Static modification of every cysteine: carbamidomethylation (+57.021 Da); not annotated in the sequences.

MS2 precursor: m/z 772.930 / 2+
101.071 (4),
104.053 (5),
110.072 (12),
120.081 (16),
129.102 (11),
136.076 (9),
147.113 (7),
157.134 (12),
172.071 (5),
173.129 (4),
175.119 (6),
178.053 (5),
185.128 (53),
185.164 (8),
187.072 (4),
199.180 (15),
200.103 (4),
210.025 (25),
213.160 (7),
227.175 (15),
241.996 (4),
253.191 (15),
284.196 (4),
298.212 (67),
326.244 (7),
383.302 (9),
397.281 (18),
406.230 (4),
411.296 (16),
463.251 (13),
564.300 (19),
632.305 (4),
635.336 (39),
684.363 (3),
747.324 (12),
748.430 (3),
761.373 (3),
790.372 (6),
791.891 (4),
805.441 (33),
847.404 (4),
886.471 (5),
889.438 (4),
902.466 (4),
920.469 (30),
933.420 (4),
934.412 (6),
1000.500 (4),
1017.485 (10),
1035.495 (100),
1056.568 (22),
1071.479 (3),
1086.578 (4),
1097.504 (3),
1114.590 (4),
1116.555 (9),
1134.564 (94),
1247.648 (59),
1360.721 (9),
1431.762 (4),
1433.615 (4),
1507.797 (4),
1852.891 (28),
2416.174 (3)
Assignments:
mz,ion
147.113,y1 +K
406.230,y4 +STA
463.251,y5 +G
564.300,y6 +T
635.336,y7 +A
805.441,y9 +GI
920.469,y10 +D
1035.495,y11 +D
1134.564,y12 +V
1247.648,y13 +L
1360.721,y14 +I
1431.762,y15 +A
185.128,b2 +IA
298.212,b3 +I
411.296,b4 +L
129.102,y1-H2O
902.466,y10-H2O
1017.485,y11-H2O
1116.555,y12-H2O
157.134,a2
383.302,a4
185.164,LV-CO internal
199.180,IL-CO internal
213.160,LV internal
227.175,IL internal
326.244,ILV internal
397.281,AILV internal
Peptide: IAILVDDGIATGSTAK (near certain)
Mods: none | Molecular formula: C67H117N17O24 | Calculated monoisotopic mass: 1543.8457 Da | Matched intensity: 72% | Bonds covered: 12 of 15 | Protein: Phosphoribosyltransferase domain-containing protein (ACA1_183300, L8HAD1) | Species: Acanthamoeba castellanii | Precursor neutral mass: 1543.845 Da

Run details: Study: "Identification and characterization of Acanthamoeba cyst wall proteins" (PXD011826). Sample source (organism): Acanthamoeba castellanii str. Neff. Cysts bead-beaten, cyst walls purified on Percoll gradient and membrane filtration, reduced, alkylated, trypsin or chymotrypsin digestion; C18 nanoUPLC, 2-40% ACN gradient 40 or 90 min, Q Exactive or Q Exactive HF, data-dependent. The sample: strain: Neff; material: purified mature cyst walls. Cleavage enzyme: trypsin.